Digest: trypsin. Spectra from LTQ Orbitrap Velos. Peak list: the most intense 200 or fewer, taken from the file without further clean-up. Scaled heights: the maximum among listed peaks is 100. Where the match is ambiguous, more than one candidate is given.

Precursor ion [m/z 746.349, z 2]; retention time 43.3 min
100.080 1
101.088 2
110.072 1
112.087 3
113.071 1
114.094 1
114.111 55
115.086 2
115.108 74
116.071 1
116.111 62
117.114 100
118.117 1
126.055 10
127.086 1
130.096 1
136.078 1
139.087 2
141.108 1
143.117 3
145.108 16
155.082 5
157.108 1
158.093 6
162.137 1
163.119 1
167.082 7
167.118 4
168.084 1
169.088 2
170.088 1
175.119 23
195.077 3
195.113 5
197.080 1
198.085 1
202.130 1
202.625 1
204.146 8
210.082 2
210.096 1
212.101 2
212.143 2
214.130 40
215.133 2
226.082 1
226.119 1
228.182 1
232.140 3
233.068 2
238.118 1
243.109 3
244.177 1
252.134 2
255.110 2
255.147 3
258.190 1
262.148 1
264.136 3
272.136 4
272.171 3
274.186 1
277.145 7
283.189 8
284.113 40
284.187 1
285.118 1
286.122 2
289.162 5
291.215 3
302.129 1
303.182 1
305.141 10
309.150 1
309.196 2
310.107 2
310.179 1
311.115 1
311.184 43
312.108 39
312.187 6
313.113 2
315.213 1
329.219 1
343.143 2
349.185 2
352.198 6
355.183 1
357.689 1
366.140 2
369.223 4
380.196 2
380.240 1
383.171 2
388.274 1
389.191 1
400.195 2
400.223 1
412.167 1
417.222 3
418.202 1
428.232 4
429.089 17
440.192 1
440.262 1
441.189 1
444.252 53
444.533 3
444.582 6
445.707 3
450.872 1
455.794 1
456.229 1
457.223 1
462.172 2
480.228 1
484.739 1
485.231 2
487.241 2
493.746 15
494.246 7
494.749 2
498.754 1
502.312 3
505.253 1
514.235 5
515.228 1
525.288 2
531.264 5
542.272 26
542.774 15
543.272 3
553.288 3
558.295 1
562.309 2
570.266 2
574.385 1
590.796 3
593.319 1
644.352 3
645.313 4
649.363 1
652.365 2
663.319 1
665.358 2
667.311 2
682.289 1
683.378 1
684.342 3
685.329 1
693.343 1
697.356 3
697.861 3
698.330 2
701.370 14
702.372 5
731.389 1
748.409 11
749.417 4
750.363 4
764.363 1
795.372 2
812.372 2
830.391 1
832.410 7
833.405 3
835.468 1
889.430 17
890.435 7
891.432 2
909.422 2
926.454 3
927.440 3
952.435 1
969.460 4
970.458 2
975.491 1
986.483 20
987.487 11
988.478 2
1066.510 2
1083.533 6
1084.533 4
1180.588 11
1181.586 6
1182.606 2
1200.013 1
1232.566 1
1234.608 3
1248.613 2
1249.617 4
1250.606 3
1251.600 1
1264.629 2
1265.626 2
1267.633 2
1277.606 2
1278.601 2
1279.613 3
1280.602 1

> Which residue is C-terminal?
R, arginine.

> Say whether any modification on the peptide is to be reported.
Yes. Mods: an iTRAQ 4-plex tag on the N-terminus and phosphorylation on S1.

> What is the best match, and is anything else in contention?
(+144.10)-S(+79.97)PPPGMGLNQNR
Estimated confidence: 99%
Next best: none close

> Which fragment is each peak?
y1 +R (175.119), y2 +N (289.162), y3 +Q (417.222), y4 +N (531.264), y5 +L (644.352), y6 +G (701.370), y7 +M (832.410), y8 +G (889.430), y9 +P (986.483), y9^2 (493.746), y10 +P (1083.533), y10^2 (542.272), y11 +P (1180.588), y11^2 (590.796), b1 +(+144.10)-S(+79.97) (312.108), y1-H2O (157.108), y1-NH3 (158.093), y2-NH3 (272.136), y3-NH3 (400.195), y4-NH3 (514.235), y6-NH3 (684.342), y9-NH3 (969.460), y9-NH3^2 (485.231), y10-NH3 (1066.510), b2-H3PO4 (311.184), b5-H3PO4 (562.309), a1 (284.113), prec-H3PO4^2 (697.356), internal PG-CO (127.086), internal PG (155.082), internal PP-CO (167.118), internal PP (195.113), internal NQ (243.109), internal PPG (252.134), internal PGM (286.122), internal PGMG (343.143), internal PPPG (349.185), internal PPGM (383.171), internal PPGMG (440.192), internal PGMGL (456.229), internal PPPGM (480.228), internal PPGMGL (553.288), internal PGMGLN (570.266), immonium R-NH3 (112.087), cleaved tag (145.108), reporter (114.111), reporter (115.108), reporter (116.111), reporter (117.114), reporter M+1 (118.117), a1 M+1 (285.118), b2-H3PO4 M+1 (312.187), b1 M+1 (313.113), y9^2 M+1 (494.246), y9^2 M+2 (494.749), y10^2 M+1 (542.774), y10^2 M+2 (543.272), prec-H3PO4^2 M+1 (697.861), y6 M+1 (702.372), y7 M+1 (833.405), y8 M+1 (890.435), y8 M+2 (891.432), y9-NH3 M+1 (970.458), y9 M+1 (987.487), y9 M+2 (988.478), y10 M+1 (1084.533), y11 M+1 (1181.586), y11 M+2 (1182.606)

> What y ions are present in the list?
y1, y2, y3, y4, y5, y6, y7, y8, y9, y10 and y11.

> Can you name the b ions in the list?
b1.